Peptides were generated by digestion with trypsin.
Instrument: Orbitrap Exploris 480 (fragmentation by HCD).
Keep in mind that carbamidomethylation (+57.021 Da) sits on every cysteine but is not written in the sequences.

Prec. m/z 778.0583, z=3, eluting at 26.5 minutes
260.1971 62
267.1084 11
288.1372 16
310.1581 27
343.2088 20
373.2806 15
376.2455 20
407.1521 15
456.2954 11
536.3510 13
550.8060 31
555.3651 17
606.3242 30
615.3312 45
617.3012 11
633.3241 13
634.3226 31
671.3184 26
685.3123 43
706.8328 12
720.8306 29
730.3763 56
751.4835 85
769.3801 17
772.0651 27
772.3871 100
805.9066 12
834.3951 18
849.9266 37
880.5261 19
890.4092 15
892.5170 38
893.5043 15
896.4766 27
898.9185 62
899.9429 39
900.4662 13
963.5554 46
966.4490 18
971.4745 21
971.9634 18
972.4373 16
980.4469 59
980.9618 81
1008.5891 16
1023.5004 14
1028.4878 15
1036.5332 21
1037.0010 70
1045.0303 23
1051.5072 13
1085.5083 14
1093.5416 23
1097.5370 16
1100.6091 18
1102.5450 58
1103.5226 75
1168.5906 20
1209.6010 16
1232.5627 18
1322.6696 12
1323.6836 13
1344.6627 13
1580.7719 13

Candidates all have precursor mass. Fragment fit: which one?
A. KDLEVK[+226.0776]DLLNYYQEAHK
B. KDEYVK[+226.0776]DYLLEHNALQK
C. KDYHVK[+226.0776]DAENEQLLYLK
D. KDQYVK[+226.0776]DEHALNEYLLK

Pick D, KDQYVK[+226.0776]DEHALNEYLLK. Tally of matched b and y ions: 3 for A, 3 for B, 7 for C and 22 for D.

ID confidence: fairly high
Annotated peaks:
260.1971: y2
373.2806: y3
536.3510: y4
892.5170: y7
963.5554: y8
1100.6091: y9
550.8060: y9++
615.3312: y10++
1344.6627: y11
849.9266: y12++
1045.0303: y15++
1102.5450: y16++
634.3226: b5
1103.5226: b7
1232.5627: b8
685.3123: b9++
720.8306: b10++
834.3951: b12++
898.9185: b13++
980.4469: b14++
1037.0010: b15++
1093.5416: b16++
606.3242: y10-H2O++
617.3012: b5-NH3
971.4745: b6-NH3
1085.5083: b7-H2O
890.4092: b13-NH3++
1028.4878: b15-NH3++
772.0651: parent-H2O+++
772.3871: parent-NH3+++
267.1084: EH internal